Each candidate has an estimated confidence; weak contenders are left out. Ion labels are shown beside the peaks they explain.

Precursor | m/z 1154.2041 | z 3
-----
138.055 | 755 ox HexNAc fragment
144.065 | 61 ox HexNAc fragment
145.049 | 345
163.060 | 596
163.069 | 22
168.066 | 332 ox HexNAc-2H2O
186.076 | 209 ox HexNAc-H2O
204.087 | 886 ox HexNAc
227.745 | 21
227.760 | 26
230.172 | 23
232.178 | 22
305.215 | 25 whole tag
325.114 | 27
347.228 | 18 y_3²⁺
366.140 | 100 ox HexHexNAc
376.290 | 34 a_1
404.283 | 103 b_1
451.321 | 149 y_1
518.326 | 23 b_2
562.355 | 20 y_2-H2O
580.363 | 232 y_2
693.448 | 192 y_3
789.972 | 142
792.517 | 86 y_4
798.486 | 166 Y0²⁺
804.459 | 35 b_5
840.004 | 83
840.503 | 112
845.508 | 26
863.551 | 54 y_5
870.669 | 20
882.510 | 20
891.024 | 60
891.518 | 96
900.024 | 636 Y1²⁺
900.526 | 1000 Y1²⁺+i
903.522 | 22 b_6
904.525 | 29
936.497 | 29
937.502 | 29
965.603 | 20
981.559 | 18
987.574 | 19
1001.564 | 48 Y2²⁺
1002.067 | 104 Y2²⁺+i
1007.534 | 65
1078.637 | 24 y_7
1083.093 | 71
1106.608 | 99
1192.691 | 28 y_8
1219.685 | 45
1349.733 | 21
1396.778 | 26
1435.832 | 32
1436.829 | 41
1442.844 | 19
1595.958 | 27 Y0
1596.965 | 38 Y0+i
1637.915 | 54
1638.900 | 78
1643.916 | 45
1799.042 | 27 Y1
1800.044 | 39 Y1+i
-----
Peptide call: [TMTpro]-VN[Glycan:HexNAc2Hex9]NTAVIEK[TMTpro]
Estimated confidence: 90%
Not ruled out: none in contention
Modified residues: a TMTpro tag on the N-terminus, an N-glycan of composition HexNAc2Hex9 on N2 and a TMTpro tag on K9
Elemental formula: C128[13C]14H240N16[15N]4O76
Calculated monoisotopic mass: 3459.5881 Da
Error: +0.7 ppm
Share of listed intensity explained: 70%
Backbone bonds with an ion: 7 of 8
Species: Homo sapiens
Measured neutral mass: 3459.590 Da
Order not fixed by the main ion series: N3-T4

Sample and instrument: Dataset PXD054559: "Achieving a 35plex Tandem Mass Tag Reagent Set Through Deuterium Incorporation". The sample derives from Homo sapiens. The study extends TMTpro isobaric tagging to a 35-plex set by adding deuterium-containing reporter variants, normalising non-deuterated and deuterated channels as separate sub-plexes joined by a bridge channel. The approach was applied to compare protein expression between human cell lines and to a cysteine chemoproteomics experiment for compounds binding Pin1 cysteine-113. Sample details: material: cells. Enzyme used for proteolysis: trypsin. For these spectra the fragmentation method was HCD.